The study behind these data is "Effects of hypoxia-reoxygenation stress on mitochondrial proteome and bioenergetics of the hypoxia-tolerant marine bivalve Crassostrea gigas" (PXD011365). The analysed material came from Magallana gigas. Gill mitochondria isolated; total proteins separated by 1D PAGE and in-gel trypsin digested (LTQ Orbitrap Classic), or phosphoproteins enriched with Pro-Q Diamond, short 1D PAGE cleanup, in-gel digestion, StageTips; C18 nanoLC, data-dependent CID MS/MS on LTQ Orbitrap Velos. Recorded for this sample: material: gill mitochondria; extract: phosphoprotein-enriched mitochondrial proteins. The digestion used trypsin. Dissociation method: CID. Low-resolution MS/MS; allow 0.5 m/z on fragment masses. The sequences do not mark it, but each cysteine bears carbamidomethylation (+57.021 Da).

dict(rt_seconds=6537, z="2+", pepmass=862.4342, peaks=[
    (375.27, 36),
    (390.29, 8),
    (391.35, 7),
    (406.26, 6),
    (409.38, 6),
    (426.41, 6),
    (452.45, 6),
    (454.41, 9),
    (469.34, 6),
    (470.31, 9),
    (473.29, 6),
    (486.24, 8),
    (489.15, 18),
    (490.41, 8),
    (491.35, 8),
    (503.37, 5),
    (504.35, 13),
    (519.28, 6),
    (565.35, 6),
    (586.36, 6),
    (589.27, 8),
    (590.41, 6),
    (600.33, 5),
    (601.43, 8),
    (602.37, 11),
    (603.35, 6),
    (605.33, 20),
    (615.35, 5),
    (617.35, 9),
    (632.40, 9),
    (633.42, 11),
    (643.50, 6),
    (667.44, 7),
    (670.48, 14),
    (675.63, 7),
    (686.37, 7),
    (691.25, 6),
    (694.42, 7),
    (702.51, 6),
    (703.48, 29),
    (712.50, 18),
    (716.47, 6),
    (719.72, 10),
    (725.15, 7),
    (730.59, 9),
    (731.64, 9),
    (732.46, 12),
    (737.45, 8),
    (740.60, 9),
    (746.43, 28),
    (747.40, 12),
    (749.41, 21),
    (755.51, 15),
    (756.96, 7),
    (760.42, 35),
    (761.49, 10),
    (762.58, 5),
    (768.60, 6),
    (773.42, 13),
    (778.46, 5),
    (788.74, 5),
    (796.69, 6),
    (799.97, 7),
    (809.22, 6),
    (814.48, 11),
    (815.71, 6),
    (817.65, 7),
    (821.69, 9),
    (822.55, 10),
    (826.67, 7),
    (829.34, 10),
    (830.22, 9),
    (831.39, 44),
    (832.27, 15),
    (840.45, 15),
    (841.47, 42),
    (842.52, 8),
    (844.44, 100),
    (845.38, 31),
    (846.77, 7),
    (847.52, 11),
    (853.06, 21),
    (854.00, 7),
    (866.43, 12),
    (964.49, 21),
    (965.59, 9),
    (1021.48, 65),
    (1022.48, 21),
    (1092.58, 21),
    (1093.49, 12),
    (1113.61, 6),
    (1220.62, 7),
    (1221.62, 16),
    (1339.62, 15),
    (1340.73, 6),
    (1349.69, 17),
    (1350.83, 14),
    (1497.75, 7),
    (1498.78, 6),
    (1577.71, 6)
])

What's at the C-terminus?
It is lysine (K).

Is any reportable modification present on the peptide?
None to report.

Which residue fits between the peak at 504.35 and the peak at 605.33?
A difference of 100.98 is observed; it matches threonine (T), residue mass 101.05.

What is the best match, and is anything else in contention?
LIFEEAGVPYTEPMK (confidence 99%)

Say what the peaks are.
  375.27 y(3)
  486.24 y(4)-H2O
  503.37 b(4)
  504.35 y(4)
  605.33 y(5)
  615.35 b(5)-NH3
  632.40 b(5)
  703.48 b(6)
  732.46 a(7)
  749.41 y(13)++
  760.42 b(7)
  761.49 b(7) isotope
  841.47 b(8)-H2O
  842.52 b(8)-H2O isotope
  964.49 y(8)
  965.59 y(8) isotope
  1021.48 y(9)
  1022.48 y(9) isotope
  1092.58 y(10)
  1093.49 y(10) isotope
  1220.62 b(11)
  1221.62 y(11)
  1349.69 b(12)
  1350.83 b(12) isotope
  1497.75 y(13)
  1498.78 y(13) isotope
  1577.71 b(14)

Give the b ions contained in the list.
b4, b5, b6, b7, b11, b12 and b14.

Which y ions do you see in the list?
y3, y4, y5, y8, y9, y10, y11 and y13.

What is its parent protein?
Glutathione S-transferase (gst, Q70PH5), residues 22 to 36; the same sequence is also encoded elsewhere (other genes: 3).